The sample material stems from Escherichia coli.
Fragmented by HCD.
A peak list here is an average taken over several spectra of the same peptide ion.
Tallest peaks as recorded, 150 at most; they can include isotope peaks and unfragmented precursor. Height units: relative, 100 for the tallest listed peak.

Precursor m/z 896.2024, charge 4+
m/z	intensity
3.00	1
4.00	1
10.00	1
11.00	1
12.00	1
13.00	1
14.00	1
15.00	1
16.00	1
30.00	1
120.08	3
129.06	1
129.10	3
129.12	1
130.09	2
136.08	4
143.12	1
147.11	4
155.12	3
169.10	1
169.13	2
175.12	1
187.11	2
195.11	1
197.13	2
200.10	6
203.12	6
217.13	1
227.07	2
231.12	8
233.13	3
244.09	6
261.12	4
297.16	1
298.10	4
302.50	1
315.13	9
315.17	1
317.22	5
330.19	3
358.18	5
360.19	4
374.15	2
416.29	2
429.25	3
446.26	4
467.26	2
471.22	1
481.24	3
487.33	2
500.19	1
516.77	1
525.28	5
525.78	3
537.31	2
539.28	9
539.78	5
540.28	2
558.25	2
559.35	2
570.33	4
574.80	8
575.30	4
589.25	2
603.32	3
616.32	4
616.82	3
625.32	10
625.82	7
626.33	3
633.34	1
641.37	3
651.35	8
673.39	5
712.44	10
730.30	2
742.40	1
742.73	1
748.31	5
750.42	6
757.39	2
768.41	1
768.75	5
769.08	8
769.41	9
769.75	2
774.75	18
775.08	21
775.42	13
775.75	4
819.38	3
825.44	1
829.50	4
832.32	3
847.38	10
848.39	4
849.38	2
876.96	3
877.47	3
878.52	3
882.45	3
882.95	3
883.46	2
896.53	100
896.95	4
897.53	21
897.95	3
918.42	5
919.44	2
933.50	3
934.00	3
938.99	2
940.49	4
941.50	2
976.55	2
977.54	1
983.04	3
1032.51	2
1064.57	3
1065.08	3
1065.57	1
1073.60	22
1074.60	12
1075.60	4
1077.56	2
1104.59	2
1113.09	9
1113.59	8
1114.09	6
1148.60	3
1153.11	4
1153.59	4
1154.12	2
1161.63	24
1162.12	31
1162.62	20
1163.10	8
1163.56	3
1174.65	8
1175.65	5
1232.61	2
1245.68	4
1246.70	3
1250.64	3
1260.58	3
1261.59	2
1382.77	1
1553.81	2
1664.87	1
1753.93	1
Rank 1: VMVGGC(cam)SGVAQDVPPYVIAQGNHATPFGVNIEGLK (99%)
Formula: C158H249N43O48S2
Monoisotopic mass: 3580.7807 Da
Share of listed intensity explained: 46%
From protein: Acyl-[acyl-carrier-protein]--UDP-N-acetylglucosamine O-acyltransferase (lpxA, P0A722)
Order not fixed by the main ion series: V1-M2, G4-G8, Q11-V13, A19-Q20, G21-H23, F27-V29, G33-L34
Peak identities: {"147.11": "y1+", "317.22": "y3+", "446.26": "y4+", "559.35": "y5+", "673.39": "y6+", "976.55": "y9+", "1073.60": "y10+", "537.31": "y10++", "1174.65": "y11+", "1245.68": "y12+", "1553.81": "y15+", "876.96": "y17++", "933.50": "y18++", "983.04": "y19++", "1064.57": "y20++", "1113.09": "y21++", "742.40": "y21+++", "1161.63": "y22++", "774.75": "y22+++", "231.12": "b2+", "330.19": "b3+", "748.31": "b8+", "847.38": "b9+", "918.42": "b10+", "1260.58": "b13+", "129.10": "y1-H2O+", "130.09": "y1-NH3+", "768.41": "y15-H2O++", "1104.59": "y21-NH3++", "1153.11": "y22-NH3++", "730.30": "b8-H2O+", "203.12": "a2+", "819.38": "a9+", "169.13": "int VP-CO", "195.11": "int PP", "197.13": "int VP", "200.10": "int AQ", "233.13": "int PY-CO", "244.09": "int QD", "261.12": "int PY", "315.13": "int AQD", "315.17": "int SGVA", "358.18": "int PPY", "360.19": "int PYV", "374.15": "int VGGC(cam)", "570.33": "int PPYVI", "641.37": "int PPYVIA", "120.08": "immonium F", "136.08": "immonium Y", "742.73": "y21+++ isotope", "775.08": "y22+++ isotope", "775.42": "y22+++ 2nd isotope", "775.75": "y22+++ 3rd isotope", "848.39": "b9+ isotope", "849.38": "b9+ 2nd isotope", "877.47": "y17++ isotope", "919.44": "b10+ isotope", "934.00": "y18++ isotope", "1065.08": "y20++ isotope", "1065.57": "y20++ 2nd isotope", "1074.60": "y10+ isotope", "1075.60": "y10+ 2nd isotope", "1113.59": "y21++ isotope", "1114.09": "y21++ 2nd isotope", "1175.65": "y11+ isotope", "1246.70": "y12+ isotope", "1261.59": "b13+ isotope"}